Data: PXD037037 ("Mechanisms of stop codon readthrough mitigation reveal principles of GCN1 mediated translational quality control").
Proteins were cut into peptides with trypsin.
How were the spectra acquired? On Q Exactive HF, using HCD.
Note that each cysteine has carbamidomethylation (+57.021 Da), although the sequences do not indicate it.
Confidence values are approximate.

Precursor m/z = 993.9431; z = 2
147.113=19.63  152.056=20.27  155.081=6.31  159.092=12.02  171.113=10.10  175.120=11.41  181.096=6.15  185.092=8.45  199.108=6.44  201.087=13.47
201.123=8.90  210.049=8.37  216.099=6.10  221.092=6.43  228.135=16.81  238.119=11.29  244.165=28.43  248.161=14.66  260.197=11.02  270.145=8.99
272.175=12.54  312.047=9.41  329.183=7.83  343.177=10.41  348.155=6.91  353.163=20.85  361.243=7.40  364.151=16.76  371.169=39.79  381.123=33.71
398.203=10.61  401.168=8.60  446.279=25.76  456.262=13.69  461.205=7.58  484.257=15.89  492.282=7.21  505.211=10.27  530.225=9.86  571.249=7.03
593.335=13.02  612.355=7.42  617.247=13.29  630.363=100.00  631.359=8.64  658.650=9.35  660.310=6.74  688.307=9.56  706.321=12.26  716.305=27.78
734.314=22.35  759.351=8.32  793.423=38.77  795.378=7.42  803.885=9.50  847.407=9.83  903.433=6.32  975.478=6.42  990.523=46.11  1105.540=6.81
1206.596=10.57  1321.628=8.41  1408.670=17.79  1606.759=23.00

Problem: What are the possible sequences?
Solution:
1. YGCPTSDTDPNSVTMITK (confidence 99%)

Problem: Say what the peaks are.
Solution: [(147.113, "y1"), (221.092, "b2"), (248.161, "y2"), (361.243, "y3"), (381.123, "b3"), (398.203, "internal PNSV"), (401.168, "internal PTSD"), (492.282, "y4"), (593.335, "y5"), (795.378, "y15-NH3++"), (803.885, "y15++"), (990.523, "y9"), (1105.540, "y10"), (1206.596, "y11"), (1321.628, "y12"), (1408.670, "y13"), (1606.759, "y15")]